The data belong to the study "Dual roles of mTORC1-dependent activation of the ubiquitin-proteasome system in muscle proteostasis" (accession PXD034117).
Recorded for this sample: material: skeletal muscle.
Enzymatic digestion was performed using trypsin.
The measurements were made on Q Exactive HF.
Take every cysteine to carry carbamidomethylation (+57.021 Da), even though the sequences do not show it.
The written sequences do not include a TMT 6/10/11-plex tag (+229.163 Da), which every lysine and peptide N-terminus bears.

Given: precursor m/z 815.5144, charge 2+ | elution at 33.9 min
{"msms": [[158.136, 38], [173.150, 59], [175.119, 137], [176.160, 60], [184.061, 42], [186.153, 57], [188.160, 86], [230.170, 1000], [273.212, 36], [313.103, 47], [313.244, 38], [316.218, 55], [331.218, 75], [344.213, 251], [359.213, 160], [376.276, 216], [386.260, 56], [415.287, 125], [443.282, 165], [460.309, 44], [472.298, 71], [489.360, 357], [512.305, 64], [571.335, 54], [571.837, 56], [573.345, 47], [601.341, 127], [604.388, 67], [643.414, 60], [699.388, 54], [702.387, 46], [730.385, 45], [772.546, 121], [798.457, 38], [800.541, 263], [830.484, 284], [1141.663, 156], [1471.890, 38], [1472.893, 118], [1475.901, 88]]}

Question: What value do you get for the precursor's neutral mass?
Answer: 1629.014 Da, where the mass equals 2 times (m/z − 1.00728).

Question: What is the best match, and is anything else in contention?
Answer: NVKPEDIK
Estimated probability: 99%

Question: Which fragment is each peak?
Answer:
230.170 → whole tag
316.218 → a_1+
344.213 → b_1+
376.276 → y_1+
415.287 → a_2+
443.282 → b_2+
489.360 → y_2+
571.335 → b_6++
571.837 → b_6++ 13C
604.388 → y_3+
699.388 → internal KPED
772.546 → a_3+
800.541 → b_3+
830.484 → y_5+
1141.663 → b_6+

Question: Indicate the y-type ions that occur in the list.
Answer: y1, y2, y3 and y5.

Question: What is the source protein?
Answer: Mitochondrial-processing peptidase subunit alpha (Pmpca, Q9DC61), residues 470 to 477.

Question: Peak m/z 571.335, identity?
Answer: m/z 571.335 corresponds to b_6++, i.e. the first 6 residues (NVKPED), charge 2+.

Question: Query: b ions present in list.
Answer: b1, b2, b3 and b6.